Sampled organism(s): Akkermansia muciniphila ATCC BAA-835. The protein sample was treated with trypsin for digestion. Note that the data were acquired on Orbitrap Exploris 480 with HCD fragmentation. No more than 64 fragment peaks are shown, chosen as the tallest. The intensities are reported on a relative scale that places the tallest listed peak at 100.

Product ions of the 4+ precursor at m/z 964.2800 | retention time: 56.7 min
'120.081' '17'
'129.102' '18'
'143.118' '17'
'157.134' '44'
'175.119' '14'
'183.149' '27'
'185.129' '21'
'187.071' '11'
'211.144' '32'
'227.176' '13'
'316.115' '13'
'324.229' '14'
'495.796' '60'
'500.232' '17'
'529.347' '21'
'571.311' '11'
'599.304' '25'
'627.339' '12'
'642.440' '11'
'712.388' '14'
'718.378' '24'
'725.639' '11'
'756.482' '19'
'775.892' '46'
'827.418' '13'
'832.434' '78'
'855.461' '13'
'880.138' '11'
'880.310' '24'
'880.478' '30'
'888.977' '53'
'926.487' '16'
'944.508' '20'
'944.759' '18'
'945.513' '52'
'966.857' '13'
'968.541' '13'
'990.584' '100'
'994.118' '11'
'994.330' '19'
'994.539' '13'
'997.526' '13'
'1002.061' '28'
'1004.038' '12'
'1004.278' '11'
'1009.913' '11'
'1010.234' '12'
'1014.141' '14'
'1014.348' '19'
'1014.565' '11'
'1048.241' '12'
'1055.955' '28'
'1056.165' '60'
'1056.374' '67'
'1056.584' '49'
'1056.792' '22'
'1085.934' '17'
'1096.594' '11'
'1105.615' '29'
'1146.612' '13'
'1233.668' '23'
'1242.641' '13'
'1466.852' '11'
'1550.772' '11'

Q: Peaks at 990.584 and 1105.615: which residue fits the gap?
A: Subtraction gives 115.031, which matches the residue mass of aspartate (D) (115.027).

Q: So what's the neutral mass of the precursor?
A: Mass (neutral) 3853.091 Da, computed as (m/z − 1.00728) × 4.

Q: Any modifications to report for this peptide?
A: No modifications to list.

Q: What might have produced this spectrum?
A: {"ALGEEVLDGILDKSSNPLLLILDCVQDPHNLGAILR": "99%"}

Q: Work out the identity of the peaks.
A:
157.134,a2
175.119,y1
183.149,PL-CO internal
185.129,b2
187.071,GE internal
211.144,PL internal
227.176,IL internal
316.115,GEE internal
324.229,PLL internal
495.796,y9 2+
500.232,b5
529.347,y5
571.311,a6
599.304,b6
712.388,b7
718.378,y13 2+
756.482,y7
775.892,y14 2+
827.418,b8
832.434,y15 2+
888.977,y16 2+
926.487,b18 2+
945.513,y17 2+
990.584,y9
997.526,b10
1002.061,y18 2+
1048.241,y29 3+
1085.934,y30 3+
1105.615,y10
1233.668,y11
1550.772,y14